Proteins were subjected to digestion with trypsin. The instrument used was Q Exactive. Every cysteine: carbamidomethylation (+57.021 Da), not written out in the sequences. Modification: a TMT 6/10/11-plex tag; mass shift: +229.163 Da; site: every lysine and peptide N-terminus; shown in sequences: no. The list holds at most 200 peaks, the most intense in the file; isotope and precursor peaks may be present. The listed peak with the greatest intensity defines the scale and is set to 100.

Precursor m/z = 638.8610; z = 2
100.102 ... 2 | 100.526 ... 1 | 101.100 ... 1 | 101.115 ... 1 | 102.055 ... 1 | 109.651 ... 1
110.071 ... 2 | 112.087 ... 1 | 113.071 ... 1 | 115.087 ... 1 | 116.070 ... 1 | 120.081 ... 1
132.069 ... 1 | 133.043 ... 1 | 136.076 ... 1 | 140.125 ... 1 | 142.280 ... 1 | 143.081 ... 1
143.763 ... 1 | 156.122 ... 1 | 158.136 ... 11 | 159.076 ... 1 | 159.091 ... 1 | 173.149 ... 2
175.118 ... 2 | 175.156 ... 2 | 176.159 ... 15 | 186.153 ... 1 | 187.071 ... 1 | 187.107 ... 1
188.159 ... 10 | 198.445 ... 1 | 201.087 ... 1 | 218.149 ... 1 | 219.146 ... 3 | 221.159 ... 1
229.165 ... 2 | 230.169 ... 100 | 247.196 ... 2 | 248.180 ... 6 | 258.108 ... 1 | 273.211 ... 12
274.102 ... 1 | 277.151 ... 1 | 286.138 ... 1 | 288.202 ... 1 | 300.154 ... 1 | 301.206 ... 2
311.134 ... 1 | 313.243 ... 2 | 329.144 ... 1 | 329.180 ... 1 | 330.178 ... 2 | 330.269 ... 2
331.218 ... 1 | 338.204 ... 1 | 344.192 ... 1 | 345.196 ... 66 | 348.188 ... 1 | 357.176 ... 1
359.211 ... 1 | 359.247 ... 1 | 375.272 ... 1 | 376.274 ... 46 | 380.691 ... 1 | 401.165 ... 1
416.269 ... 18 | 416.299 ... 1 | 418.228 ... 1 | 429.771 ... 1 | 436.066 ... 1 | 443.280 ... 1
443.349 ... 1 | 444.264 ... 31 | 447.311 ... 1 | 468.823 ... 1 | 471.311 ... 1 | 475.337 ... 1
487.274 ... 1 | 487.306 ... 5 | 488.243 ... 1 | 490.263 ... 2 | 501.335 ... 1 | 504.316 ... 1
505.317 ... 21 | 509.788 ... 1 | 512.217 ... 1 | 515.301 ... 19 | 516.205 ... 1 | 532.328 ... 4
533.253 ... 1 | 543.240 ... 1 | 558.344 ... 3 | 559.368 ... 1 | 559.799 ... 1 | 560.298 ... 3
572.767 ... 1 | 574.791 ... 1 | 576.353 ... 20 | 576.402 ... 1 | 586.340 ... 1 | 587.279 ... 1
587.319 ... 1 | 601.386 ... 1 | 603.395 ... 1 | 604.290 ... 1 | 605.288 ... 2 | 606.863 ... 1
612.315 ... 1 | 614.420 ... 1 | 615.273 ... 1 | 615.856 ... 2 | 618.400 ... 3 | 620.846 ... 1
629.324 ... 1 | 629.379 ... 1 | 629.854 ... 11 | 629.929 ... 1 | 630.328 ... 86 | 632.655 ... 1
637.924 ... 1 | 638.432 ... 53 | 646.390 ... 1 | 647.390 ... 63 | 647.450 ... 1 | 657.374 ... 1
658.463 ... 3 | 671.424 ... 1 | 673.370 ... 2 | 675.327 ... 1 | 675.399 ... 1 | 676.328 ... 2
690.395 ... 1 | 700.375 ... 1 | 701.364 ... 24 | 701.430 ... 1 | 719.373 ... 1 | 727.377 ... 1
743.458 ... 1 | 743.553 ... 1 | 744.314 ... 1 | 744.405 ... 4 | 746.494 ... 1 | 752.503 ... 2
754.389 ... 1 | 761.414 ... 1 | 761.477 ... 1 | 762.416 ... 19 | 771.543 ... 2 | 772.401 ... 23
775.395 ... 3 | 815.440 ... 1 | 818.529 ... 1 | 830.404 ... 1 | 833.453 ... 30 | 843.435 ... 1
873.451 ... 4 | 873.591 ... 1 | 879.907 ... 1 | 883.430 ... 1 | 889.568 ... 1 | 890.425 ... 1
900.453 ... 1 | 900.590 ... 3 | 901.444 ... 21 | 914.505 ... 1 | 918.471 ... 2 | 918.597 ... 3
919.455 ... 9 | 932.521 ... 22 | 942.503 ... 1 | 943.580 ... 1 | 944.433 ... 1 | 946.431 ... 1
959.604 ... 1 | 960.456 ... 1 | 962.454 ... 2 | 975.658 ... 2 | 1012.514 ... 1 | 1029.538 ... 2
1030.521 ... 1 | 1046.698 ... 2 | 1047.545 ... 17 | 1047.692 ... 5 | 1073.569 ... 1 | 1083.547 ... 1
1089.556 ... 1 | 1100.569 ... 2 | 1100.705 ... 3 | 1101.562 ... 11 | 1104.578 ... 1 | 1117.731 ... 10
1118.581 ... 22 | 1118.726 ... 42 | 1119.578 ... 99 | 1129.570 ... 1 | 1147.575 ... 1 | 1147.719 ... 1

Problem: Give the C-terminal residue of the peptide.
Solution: The residue is lysine (K).

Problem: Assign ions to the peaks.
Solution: y1 +K = 376.27, y2 +E = 505.32, y3 +A = 576.35, y4 +A = 647.39, y5 +D = 762.42, y6 +A = 833.45, y7 +V = 932.52, b1 +D = 345.20, b2 +V = 444.26, b3 +A = 515.30, b4 +D = 630.33, b5 +A = 701.36, b6 +A = 772.40, b7 +E = 901.44, y1-NH3 = 359.25, y3-H2O = 558.34, y4-H2O = 629.38, y5-H2O = 744.41, y6-H2O = 815.44, y7-H2O = 914.51, b4-H2O = 612.32, b6-H2O = 754.39, b7-H2O = 883.43, a2 = 416.27, a3 = 487.31, a5 = 673.37, a7 = 873.45, p-H2O++ = 629.85, internal AA-CO = 115.09, internal AA = 143.08, internal AD-CO = 159.08, internal AD = 187.07, internal AE = 201.09, internal ADA = 258.11, internal VAD = 286.14, internal ADAA = 329.14, internal VADA = 357.18, imm E = 102.06, intact tag = 230.17

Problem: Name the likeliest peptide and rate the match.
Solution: DVADAAEK (near certain, 99%)

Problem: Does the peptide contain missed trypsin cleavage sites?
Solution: The peptide contains none.